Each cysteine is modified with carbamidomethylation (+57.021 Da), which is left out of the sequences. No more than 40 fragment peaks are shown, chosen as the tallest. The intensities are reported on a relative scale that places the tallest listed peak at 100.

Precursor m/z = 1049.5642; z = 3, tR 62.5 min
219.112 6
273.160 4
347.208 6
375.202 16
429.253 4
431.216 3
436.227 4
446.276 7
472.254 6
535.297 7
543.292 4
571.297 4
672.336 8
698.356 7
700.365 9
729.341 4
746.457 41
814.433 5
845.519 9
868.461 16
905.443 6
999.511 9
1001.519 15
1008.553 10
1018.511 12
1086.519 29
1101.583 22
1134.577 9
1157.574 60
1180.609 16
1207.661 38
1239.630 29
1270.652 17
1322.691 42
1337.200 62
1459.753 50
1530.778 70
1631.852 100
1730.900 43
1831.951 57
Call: AFVGVPVFQAEGLTVTAHDAQYVPLFLTR [fairly confident, 90%]
Modifications: none; Molecular formula: C148H224N36O40; Monoisotopic mass: 3145.6601 Da; Error: +3.4 ppm; Bonds covered: 14 of 28; Neutral mass: 3145.671 Da; Order not fixed by the main ion series: A1-F2, V3-G4, P6-Q9, A10-E11, G12-L13, A20-Y22, P24-R29
Interpreted peaks: b2 = 219.112; a4 = 347.208; b4 = 375.202; internal-PVFQ = 472.254; internal-PVFQA = 543.292; internal-PVFQAE = 672.336; y6 = 746.457; y7 = 845.519; b10-NH3 = 999.511; y18++ = 1001.519; y20++ = 1101.583; y10 = 1207.661; y11 = 1322.691; y24++ = 1337.200; y12 = 1459.753; y13 = 1530.778; y14 = 1631.852; y15 = 1730.900; y16 = 1831.951

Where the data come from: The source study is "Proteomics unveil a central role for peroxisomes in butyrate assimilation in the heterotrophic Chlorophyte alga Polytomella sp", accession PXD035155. The sample derives from Polytomella sp. SAG 198.80. The sample: strain: SAG 198.80; material: cells; medium: HBP medium with butyrate (1 gC/L); time: exponential growth phase. Protein digestion was performed with trypsin. The measurements were made on Q Exactive HF.